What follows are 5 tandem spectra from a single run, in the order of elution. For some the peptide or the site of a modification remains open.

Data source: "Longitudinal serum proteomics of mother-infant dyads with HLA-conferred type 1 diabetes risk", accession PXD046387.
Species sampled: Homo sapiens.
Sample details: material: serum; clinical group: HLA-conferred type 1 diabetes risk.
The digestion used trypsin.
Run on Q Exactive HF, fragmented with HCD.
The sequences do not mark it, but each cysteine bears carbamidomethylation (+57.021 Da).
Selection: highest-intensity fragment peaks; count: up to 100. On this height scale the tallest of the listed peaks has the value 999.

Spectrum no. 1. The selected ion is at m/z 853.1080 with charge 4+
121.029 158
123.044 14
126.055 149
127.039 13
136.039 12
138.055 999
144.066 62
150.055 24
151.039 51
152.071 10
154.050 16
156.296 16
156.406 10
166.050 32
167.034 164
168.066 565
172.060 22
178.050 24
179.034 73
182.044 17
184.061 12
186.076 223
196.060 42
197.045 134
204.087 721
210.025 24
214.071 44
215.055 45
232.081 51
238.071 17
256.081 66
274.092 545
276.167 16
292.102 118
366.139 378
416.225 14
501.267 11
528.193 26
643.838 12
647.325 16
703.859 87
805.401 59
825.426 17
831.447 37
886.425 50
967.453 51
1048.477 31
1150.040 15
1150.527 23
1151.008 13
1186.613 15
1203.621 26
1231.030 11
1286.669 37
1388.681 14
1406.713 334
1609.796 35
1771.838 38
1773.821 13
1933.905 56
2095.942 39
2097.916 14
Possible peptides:
1. KKEDALN[Glycan:HexNAc4Hex5NeuAc2]ETR selected as M+1 (0.90)
Elemental formula: C133H222N22O80 | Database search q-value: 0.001
Assignments:
138.055: HexNAc fragment
204.087: HexNAc
168.066: HexNAc-2H2O
274.092: NeuAc-H2O
366.139: HexHexNAc
1406.713: Y1
186.076: HexNAc-H2O
292.102: NeuAc
703.859: Y1 2+
144.066: HexNAc fragment
805.401: Y2 2+
1933.905: Y4
967.453: Y4 2+
886.425: Y3 2+
2095.942: Y5
1771.838: Y3
1609.796: Y2
1048.477: Y5 2+
1203.621: Y0
528.193: Hex2HexNAc
276.167: y_2
501.267: b_4

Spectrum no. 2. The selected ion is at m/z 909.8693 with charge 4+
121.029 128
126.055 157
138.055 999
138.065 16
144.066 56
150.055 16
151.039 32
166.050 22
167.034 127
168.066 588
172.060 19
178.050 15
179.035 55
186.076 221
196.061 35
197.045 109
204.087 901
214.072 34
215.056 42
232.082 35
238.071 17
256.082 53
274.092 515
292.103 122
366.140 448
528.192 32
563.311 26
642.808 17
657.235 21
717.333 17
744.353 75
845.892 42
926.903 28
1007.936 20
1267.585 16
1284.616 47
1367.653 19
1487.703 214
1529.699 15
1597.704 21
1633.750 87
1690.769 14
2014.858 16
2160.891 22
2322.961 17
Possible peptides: no confident match

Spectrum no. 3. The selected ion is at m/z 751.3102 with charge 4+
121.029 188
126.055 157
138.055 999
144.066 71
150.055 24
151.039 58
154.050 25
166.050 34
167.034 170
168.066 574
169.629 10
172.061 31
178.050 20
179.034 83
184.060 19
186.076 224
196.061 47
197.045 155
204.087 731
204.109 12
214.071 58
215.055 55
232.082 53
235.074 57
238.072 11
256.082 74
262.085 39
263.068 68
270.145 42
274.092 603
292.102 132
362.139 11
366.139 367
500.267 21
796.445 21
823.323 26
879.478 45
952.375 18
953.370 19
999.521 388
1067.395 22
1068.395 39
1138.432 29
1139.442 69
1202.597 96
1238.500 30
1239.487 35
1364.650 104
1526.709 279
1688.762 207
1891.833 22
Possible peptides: no confident match

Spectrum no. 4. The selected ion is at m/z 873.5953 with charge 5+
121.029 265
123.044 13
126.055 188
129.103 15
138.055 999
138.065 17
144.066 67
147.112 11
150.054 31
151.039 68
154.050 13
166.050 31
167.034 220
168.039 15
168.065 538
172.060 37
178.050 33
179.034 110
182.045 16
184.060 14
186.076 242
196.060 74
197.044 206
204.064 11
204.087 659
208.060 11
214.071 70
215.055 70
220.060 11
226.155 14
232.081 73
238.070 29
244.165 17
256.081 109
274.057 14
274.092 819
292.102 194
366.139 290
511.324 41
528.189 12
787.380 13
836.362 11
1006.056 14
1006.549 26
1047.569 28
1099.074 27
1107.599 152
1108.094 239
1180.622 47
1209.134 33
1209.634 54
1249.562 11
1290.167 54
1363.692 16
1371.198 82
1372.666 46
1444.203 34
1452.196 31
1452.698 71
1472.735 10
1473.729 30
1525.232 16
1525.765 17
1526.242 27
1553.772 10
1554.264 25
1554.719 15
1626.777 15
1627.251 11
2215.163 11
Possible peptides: none found

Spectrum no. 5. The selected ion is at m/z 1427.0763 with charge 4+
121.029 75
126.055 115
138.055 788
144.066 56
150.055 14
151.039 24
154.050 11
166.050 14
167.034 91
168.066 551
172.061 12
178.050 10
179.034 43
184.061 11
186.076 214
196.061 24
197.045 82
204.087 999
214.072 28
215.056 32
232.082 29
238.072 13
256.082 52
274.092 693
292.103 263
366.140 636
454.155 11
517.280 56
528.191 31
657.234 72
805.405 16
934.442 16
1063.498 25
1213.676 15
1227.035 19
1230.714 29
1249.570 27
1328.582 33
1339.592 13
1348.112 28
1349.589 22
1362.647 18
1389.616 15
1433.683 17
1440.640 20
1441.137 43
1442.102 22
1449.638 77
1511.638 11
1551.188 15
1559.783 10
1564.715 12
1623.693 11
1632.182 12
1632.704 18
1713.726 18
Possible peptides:
1. ELPGVCNETMMALWEECKPCLK, glycosylated (about 3010 Da of glycan, composition uncertain) (0.90)
Assignments:
204.087: HexNAc
138.055: HexNAc fragment
366.140: HexHexNAc
168.066: HexNAc-2H2O
186.076: HexNAc-H2O
1449.638: Y1 2+
517.280: y_4
144.066: HexNAc fragment
528.191: Hex2HexNAc
1348.112: Y0 2+
1249.570: y_9
1063.498: y_8
1227.035: y_20 2+
1362.647: y_10
1632.704: b_14
1433.683: y_11
805.405: y_6
934.442: y_7
1551.188: Y2 2+
1564.715: y_12
1632.182: Y3 2+